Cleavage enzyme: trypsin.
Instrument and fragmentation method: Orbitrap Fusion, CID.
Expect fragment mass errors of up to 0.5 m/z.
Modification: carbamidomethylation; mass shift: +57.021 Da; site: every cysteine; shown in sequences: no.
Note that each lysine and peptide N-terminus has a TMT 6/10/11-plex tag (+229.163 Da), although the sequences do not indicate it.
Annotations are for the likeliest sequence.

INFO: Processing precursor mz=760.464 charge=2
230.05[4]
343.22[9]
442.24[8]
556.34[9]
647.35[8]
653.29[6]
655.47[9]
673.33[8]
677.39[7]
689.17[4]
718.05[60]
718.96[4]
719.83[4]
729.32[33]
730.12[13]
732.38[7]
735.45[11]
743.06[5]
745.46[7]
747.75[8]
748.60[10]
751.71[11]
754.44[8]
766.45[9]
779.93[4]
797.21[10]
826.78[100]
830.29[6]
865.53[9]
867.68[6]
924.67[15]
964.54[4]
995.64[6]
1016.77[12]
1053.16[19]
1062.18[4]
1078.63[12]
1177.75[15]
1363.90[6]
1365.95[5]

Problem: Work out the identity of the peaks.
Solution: 343.22 (b1); 442.24 (b2); 556.34 (b3); 653.29 (y6); 655.47 (b4); 673.33 (b11²⁺); 751.71 (precursor-H2O²⁺); 754.44 (b5); 766.45 (y7); 865.53 (y8); 867.68 (b6); 924.67 (b7); 964.54 (y9); 995.64 (b8); 1078.63 (y10); 1177.75 (y11)

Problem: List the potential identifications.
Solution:
1. LVNVVLGAHNVR (confident, 99%)

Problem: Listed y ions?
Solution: y6, y7, y8, y9, y10 and y11.